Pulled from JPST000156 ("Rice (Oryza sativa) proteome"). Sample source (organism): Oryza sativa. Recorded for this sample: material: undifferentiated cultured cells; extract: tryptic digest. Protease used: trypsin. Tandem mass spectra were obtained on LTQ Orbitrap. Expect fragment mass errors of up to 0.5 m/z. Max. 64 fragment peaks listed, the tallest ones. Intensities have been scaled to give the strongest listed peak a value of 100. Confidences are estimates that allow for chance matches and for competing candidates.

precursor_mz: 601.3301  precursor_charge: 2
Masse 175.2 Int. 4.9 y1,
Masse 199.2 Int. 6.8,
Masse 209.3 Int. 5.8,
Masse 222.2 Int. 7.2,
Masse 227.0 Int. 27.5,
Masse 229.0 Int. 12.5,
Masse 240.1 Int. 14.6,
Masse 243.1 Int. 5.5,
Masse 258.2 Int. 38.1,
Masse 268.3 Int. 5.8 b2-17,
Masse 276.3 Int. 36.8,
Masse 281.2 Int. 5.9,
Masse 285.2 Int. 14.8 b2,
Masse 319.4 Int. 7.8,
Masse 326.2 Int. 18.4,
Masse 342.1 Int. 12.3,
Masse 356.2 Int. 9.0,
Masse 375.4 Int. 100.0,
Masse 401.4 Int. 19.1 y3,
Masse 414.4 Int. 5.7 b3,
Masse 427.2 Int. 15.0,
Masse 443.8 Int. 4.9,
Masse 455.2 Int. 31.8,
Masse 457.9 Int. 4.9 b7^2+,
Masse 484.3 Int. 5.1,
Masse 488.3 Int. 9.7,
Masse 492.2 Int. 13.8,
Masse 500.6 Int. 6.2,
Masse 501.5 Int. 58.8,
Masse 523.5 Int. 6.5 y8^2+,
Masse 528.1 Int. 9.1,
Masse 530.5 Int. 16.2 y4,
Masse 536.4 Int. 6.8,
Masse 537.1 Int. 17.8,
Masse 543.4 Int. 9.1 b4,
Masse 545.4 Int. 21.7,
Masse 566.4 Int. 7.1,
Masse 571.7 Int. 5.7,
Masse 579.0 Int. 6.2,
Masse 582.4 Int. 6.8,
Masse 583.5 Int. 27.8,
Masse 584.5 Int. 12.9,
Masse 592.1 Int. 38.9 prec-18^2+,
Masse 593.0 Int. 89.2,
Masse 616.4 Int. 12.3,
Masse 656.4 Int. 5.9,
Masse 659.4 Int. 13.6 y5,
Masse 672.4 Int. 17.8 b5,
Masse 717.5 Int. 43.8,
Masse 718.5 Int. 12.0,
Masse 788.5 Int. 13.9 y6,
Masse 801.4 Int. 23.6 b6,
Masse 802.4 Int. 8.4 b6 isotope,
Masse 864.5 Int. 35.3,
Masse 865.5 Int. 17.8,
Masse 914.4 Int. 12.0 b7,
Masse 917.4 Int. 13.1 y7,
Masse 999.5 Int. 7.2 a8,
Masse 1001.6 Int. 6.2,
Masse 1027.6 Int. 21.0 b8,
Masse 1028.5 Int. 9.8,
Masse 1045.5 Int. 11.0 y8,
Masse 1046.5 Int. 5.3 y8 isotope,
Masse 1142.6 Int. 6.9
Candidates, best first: {"RKEEEELIR": 0.99}
Formula: C50H88N16O18
Precursor mass error: -0.5 ppm
Matched intensity: 25%
Cleavages seen: 8 of 8
Measured neutral mass: 1200.646 Da
Residues whose order the peaks leave open: none